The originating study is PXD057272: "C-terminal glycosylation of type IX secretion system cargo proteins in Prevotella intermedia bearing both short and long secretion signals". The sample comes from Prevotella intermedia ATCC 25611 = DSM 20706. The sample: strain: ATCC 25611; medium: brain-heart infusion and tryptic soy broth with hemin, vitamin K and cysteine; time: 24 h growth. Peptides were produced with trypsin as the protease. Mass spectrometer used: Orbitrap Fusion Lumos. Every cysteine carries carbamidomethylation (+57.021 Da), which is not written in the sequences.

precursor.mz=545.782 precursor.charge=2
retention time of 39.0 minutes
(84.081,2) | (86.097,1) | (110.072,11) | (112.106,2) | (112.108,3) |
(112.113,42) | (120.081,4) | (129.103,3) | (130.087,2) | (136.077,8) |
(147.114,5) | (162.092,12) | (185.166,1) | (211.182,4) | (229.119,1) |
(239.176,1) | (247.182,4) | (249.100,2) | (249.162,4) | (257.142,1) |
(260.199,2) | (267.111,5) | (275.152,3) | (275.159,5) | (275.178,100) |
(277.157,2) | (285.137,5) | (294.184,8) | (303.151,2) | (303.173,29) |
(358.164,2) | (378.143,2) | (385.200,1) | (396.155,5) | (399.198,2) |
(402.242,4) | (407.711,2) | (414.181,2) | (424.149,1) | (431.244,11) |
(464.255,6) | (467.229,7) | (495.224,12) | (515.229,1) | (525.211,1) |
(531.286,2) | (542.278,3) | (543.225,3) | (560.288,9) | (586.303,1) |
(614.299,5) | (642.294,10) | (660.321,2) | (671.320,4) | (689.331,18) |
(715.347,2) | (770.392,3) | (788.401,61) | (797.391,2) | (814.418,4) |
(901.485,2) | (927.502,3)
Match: (+26.02)-YLVEEHFK
Assignment confidence: 0.50
Annotation:
(84.081,2) K-NH3 immonium | (86.097,1) L/I immonium | (110.072,11) H immonium | (112.106,2) none | (112.108,3) none |
(112.113,42) none | (120.081,4) F immonium | (129.103,3) y1-H2O | (130.087,2) y1-NH3 | (136.077,8) Y immonium |
(147.114,5) y1 | (162.092,12) a1 | (185.166,1) none | (211.182,4) none | (229.119,1) internal VE |
(239.176,1) none | (247.182,4) none | (249.100,2) internal EH-H2O | (249.162,4) none | (257.142,1) internal HF-CO |
(260.199,2) none | (267.111,5) internal EH | (275.152,3) none | (275.159,5) none | (275.178,100) a2 |
(277.157,2) y2-NH3 | (285.137,5) internal HF | (294.184,8) y2 | (303.151,2) none | (303.173,29) b2 |
(358.164,2) internal VEE | (378.143,2) internal EEH-H2O | (385.200,1) none | (396.155,5) internal EEH | (399.198,2) b6(2+) |
(402.242,4) b3 | (407.711,2) none | (414.181,2) internal EHF | (424.149,1) none | (431.244,11) y3 |
(464.255,6) none | (467.229,7) none | (495.224,12) internal VEEH | (515.229,1) none | (525.211,1) none |
(531.286,2) b4 | (542.278,3) y4-H2O | (543.225,3) internal EEHF | (560.288,9) y4 | (586.303,1) none |
(614.299,5) none | (642.294,10) none | (660.321,2) none | (671.320,4) y5-H2O | (689.331,18) y5 |
(715.347,2) none | (770.392,3) y6-H2O | (788.401,61) y6 | (797.391,2) b6 | (814.418,4) none |
(901.485,2) y7 | (927.502,3) none